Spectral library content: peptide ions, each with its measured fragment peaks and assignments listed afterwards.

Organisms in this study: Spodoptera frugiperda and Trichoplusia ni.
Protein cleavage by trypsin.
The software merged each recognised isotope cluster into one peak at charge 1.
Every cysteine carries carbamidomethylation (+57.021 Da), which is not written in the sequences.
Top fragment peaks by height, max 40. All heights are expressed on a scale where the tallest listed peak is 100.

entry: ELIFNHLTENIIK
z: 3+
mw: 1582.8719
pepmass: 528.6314
productMz: [110.060, 110.072, 112.076, 120.081, 129.102, 130.086, 136.076, 147.113, 175.107, 175.119, 197.128, 215.139, 231.113, 233.164, 249.123, 251.150, 252.109, 253.092, 260.196, 270.120, 272.124, 277.116, 344.135, 381.175, 391.171, 398.218, 399.173, 409.182, 518.234, 631.318, 669.334, 717.414, 771.343, 778.385, 788.367, 830.497, 856.384, 967.554, 969.476, 1228.667]
intensity: [10, 40, 51, 100, 15, 13, 8, 21, 5, 5, 20, 22, 30, 7, 25, 12, 7, 5, 10, 10, 6, 5, 15, 8, 5, 10, 7, 9, 21, 6, 6, 12, 5, 9, 11, 10, 7, 16, 8, 6]
assignment: [null, "imm. H", null, "imm. F", "y1-H2O+", "y1-NH3+", null, "y1+", null, null, null, "a2+", null, null, null, "int HL", "int NH", null, "y2+", null, null, null, null, null, null, null, null, null, null, null, null, "y6+", null, null, null, "y7+", null, "y8+", null, "y10+"]
Reliability: very high, 99%

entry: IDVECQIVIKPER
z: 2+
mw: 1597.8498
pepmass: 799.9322
productMz: [110.072, 129.102, 147.113, 155.081, 175.119, 187.108, 201.123, 215.103, 229.118, 247.075, 254.150, 272.070, 286.140, 289.096, 328.187, 344.146, 346.144, 384.191, 389.148, 400.131, 400.257, 401.214, 402.171, 418.140, 457.229, 514.343, 529.309, 583.357, 642.393, 741.461, 745.319, 854.545, 965.582, 982.604, 1024.495, 1037.568, 1142.635, 1253.668, 1271.678, 1370.748]
intensity: [5, 12, 6, 6, 22, 6, 12, 6, 32, 9, 12, 5, 25, 12, 11, 5, 8, 7, 5, 7, 100, 43, 5, 6, 7, 10, 35, 13, 32, 49, 11, 32, 5, 24, 6, 9, 44, 5, 27, 13]
assignment: [null, null, null, null, "y1+", "int DV-CO", "a2+", "int DV", "b2+", null, null, null, null, "int CQ", "b3+", "int DVE", null, "y3-NH3+", "int VEC", "int ECQ-H2O", null, "y3+", null, "int ECQ", "b4+", null, "y4+", null, "y5+", "y6+", "b6+", "y7+", "y8-NH3+", "y8+", null, null, "y9+", "y10-H2O+", "y10+", "y11+"]
Reliability: very high, 99%

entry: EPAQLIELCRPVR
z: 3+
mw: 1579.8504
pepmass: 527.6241
productMz: [110.072, 120.081, 129.102, 130.087, 136.076, 147.113, 175.119, 181.097, 192.077, 199.181, 200.103, 203.118, 209.091, 209.105, 215.139, 248.161, 260.197, 267.116, 297.156, 322.187, 357.250, 371.240, 408.188, 415.194, 500.283, 670.345, 761.404, 783.430, 800.457, 912.473, 918.449, 929.500, 991.512, 1042.584, 1155.667, 1265.716, 1266.700, 1283.726, 1319.726, 1354.762]
intensity: [28, 21, 32, 18, 26, 32, 38, 33, 10, 11, 33, 15, 21, 18, 9, 17, 10, 26, 21, 9, 19, 15, 13, 30, 15, 12, 17, 15, 34, 18, 11, 42, 9, 90, 100, 9, 56, 29, 41, 56]
assignment: [null, null, null, null, null, null, "y1+", null, null, null, "int AQ", null, "b2-H2O+", null, null, null, null, null, "int PAQ", null, null, "y3+", "b4-H2O+", null, null, "y5-NH3+", null, "y6-NH3+", "y6+", "y7-NH3+", null, "y7+", null, "y8+", "y9+", "y10-H2O+", "y10-NH3+", "y10+", null, "y11+"]
Reliability: very high, 99%

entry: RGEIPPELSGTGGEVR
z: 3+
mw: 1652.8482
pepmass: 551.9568
productMz: [110.072, 120.081, 129.102, 175.119, 185.165, 195.113, 199.180, 201.123, 213.160, 227.102, 257.161, 274.187, 296.160, 311.135, 324.155, 343.172, 428.262, 456.257, 460.252, 517.273, 600.310, 618.319, 650.362, 657.326, 657.333, 675.342, 744.363, 751.409, 762.374, 779.404, 857.445, 864.493, 875.452, 889.461, 892.488, 986.491, 1083.540, 1101.553, 1198.607, 1257.655]
intensity: [5, 5, 4, 20, 16, 6, 11, 5, 4, 8, 4, 26, 5, 5, 14, 29, 16, 95, 9, 30, 4, 16, 8, 10, 13, 37, 27, 28, 50, 100, 7, 5, 14, 9, 8, 6, 4, 5, 4, 4]
assignment: [null, null, null, "y1+", null, "int PP", null, "int LS", null, "int PE", "y2-NH3+", "y2+", null, null, "int PPE", "b3+", "a4+", "b4+", "y4+", "y5+", "y6-H2O+", "y6+", "b6+", null, "y7-H2O+", "y7+", "y8-H2O+", "a7+", "y8+", "b7+", "y9-H2O+", "a8+", "y9+", null, "b8+", "y10-H2O+", "y11-H2O+", "y11+", "y12+", null]
Reliability: very high, 99%